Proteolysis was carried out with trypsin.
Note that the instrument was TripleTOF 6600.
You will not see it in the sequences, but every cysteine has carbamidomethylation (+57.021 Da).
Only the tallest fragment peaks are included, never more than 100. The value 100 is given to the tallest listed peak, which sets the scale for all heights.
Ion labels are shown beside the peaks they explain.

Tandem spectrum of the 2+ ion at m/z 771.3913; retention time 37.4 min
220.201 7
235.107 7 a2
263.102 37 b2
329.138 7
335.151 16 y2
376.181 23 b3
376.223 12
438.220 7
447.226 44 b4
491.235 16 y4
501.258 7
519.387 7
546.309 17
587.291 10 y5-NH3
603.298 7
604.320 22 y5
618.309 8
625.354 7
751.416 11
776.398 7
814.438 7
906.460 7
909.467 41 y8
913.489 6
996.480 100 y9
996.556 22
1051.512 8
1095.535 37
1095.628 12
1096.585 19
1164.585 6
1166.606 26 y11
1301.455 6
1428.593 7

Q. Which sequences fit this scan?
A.
1. DFLAVSSAFLGVCR, probability 0.99

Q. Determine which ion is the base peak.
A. m/z 996.480 is assigned as y9, that is, the last 9 residues (SSAFLGVCR), charge 1+.

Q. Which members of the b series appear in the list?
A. b2, b3 and b4.

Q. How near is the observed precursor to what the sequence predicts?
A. Theoretical m/z 771.3927; mass error -1.8 ppm.

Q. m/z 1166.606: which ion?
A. Assignment for m/z 1166.606: y11, i.e. the last 11 residues (AVSSAFLGVCR), charge 1+.